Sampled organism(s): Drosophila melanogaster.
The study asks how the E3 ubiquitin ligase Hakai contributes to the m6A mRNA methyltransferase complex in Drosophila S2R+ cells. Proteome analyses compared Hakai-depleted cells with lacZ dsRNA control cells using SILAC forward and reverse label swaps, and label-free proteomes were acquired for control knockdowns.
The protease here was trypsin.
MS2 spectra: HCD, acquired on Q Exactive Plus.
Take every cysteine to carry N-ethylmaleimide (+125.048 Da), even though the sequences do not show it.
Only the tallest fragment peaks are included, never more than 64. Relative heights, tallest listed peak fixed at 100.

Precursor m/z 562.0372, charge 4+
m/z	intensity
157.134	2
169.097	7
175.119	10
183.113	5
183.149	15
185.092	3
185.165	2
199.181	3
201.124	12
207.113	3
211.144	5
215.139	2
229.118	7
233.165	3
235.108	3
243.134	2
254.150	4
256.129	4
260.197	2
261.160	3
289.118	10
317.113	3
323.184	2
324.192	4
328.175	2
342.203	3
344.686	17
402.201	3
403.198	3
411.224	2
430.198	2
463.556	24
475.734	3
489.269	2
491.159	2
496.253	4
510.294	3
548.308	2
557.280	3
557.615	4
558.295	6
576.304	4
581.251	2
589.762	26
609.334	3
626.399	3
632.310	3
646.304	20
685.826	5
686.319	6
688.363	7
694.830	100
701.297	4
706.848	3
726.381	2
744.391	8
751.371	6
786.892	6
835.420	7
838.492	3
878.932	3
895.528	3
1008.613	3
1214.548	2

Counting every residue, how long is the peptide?
Length: 18 residues.

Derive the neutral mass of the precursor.
2244.120 Da, obtained as 4 × (m/z − 1.00728).

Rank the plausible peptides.
EVIFSPALPICFDYHGRR (99%)

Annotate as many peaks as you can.
694.830 (y_10(2+)) | 589.762 (y_8(2+)) | 463.556 (y_10(3+)) | 646.304 (y_9(2+)) | 344.686 (y_5(2+)) | 183.149 (LP-CO internal) | 201.124 (a_2) | 175.119 (y_1) | 744.391 (b_7) | 835.420 (y_13(2+)) | 688.363 (y_5) | 169.097 (PA internal) | 229.118 (b_2) | 786.892 (y_12(2+)) | 558.295 (b_5-H2O) | 686.319 (y_10-NH3(2+)) | 751.371 (y_11(2+)) | 685.826 (y_10-H2O(2+)) | 211.144 (LP internal) | 557.615 (y_13(3+) 13C) | 256.129 (SPA internal) | 701.297 (PICFD internal) | 576.304 (b_5) | 324.192 (b_3-H2O) | 207.113 (FS-CO internal) | 185.092 (SP internal) | 403.198 (FSPA internal) | 557.280 (y_13(3+)) | 878.932 (y_14(2+)) | 475.734 (y_7(2+)) | 402.201 (y_6(2+)) | 342.203 (b_3) | 235.108 (FS internal) | 233.165 (IF-CO internal) | 261.160 (IF internal) | 491.159 (CFD internal) | 489.269 (b_4) | 581.251 (y_8-NH3(2+)) | 548.308 (a_5) | 726.381 (b_7-H2O)

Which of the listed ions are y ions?
y1, y5, y6, y7, y8, y9, y10, y11, y12, y13 and y14.

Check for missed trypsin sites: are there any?
1: after R17.